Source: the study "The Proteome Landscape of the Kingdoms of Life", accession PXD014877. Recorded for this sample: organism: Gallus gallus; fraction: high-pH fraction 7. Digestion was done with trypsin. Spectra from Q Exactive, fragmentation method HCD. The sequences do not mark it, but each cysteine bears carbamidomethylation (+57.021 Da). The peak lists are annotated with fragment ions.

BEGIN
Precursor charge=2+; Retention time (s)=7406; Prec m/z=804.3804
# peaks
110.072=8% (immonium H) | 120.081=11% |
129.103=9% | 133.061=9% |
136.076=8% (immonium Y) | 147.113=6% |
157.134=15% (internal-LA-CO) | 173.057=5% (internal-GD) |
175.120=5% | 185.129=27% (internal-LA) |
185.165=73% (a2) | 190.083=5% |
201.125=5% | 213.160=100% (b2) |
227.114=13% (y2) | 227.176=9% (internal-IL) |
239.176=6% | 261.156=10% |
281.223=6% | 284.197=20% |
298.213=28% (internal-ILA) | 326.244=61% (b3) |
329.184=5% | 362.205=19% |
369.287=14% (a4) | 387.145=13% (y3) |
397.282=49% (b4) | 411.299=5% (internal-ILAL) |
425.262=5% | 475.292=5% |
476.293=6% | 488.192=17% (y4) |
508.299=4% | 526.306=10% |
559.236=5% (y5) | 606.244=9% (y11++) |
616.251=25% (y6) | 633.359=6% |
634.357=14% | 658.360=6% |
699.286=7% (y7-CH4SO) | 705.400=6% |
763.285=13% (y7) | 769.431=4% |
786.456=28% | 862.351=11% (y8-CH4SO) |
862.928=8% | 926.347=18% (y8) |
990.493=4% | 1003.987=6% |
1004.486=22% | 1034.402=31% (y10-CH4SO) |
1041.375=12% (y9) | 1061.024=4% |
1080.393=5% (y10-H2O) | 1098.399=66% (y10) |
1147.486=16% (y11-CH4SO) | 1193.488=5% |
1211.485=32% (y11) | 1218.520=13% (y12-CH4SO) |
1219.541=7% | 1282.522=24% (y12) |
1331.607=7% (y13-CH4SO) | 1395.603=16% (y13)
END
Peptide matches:
#1 VILALGDYM[Oxidation]GATCHA: 0.99
Modifications: oxidation on M9 | Precursor error: -1.3 ppm | Share of listed intensity explained: 74% | Cleavages seen: 12 of 14 | Cleavage: one end was not made by the enzyme